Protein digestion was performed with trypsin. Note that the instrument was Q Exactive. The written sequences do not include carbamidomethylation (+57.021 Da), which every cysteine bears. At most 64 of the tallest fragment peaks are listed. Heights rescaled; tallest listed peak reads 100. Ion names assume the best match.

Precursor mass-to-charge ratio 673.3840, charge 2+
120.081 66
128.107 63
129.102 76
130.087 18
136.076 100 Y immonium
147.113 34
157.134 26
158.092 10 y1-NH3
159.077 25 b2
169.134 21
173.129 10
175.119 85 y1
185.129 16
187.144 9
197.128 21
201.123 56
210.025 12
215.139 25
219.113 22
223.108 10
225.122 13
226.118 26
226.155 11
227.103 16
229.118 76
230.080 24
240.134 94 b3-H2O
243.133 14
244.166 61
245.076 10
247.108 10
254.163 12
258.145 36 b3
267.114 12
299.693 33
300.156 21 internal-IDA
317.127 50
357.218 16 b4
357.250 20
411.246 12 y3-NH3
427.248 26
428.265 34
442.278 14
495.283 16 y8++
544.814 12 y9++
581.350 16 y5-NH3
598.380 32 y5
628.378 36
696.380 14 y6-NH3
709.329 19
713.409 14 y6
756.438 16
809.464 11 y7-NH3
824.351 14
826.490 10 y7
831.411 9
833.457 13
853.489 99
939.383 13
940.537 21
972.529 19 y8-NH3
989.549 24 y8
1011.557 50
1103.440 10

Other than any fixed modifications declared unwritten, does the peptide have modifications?
No, nothing to report.

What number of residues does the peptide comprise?
12 amino acid residues.

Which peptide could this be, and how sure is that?
#1 GTVVYIDAVPRR (0.99)

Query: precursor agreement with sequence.
The error is +1.5 ppm relative to the theoretical m/z of 673.3830.

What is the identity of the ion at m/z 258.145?
m/z 258.145 is b3: the first 3 residues (GTV), charge 1+.

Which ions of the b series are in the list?
b2, b3 and b4.

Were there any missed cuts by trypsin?
Number missed: 1, directly after R11.